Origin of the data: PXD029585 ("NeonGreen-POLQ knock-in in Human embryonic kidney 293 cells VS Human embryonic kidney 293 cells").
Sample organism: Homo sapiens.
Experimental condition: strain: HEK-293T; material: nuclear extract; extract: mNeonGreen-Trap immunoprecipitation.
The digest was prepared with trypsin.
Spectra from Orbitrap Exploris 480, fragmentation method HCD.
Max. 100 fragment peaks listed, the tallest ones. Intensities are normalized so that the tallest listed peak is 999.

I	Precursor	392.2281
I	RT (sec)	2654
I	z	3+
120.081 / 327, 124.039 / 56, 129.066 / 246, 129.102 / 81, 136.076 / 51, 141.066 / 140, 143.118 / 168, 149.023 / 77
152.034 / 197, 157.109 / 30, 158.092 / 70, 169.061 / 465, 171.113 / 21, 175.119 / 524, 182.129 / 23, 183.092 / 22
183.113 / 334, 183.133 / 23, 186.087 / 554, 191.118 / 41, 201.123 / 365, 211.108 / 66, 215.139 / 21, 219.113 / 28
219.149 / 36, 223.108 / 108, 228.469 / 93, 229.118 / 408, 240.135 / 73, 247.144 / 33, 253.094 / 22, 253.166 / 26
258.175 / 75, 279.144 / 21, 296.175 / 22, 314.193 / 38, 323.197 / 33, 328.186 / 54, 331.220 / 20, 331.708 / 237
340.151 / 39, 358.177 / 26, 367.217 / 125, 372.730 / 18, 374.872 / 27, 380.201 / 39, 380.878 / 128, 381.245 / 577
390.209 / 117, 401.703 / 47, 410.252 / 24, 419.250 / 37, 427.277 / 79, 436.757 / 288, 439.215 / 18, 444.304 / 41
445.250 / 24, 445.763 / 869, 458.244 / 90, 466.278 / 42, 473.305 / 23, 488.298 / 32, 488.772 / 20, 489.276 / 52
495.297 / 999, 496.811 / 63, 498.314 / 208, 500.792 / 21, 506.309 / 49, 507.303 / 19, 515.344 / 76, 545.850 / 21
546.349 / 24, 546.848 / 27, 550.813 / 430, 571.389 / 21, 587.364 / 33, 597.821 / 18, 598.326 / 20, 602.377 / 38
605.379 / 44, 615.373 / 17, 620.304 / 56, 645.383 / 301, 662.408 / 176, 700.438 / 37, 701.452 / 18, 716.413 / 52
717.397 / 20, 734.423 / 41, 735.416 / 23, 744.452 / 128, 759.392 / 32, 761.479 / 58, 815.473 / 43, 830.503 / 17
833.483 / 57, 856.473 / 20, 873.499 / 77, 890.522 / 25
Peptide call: GQVEVFALRR
Est. probability: 0.99
Also possible: n/a
Elemental formula: C52H87N17O14 | Error: +0.5 ppm | Share of listed intensity explained: 69% | Bonds covered: 8 of 9 | From protein: Glutamate-rich WD repeat-containing protein 1 (GRWD1, Q9BQ67) | Taxon: Homo sapiens | Residues the ladder does not order: G1-Q2
Peak assignments: [(495.297, "y_8^2"), (445.763, "y_7^2"), (381.245, "y_6^2"), (186.087, "b_2"), (175.119, "y_1"), (169.061, "b_2-NH3"), (550.813, "y_9-NH3^2"), (229.118, "internal-VE"), (201.123, "internal-VE-CO"), (120.081, "imm. F"), (645.383, "y_5-NH3"), (436.757, "y_7-H2O^2"), (331.708, "y_5^2"), (498.314, "y_4-NH3"), (662.408, "y_5"), (744.452, "y_6-NH3"), (427.277, "y_3-NH3"), (873.499, "y_7-NH3"), (515.344, "y_4"), (258.175, "y_4^2"), (158.092, "a_2"), (211.108, "internal-VE-H2O"), (761.479, "y_6"), (328.186, "internal-VEV"), (191.118, "internal-FA-CO"), (444.304, "y_3"), (314.193, "y_2-NH3"), (219.149, "internal-VF-CO"), (247.144, "internal-VF"), (323.197, "y_5-NH3^2"), (488.298, "internal-FALR"), (157.109, "y_1-H2O"), (219.113, "internal-FA"), (890.522, "y_7"), (331.220, "y_2"), (372.730, "y_6-NH3^2")]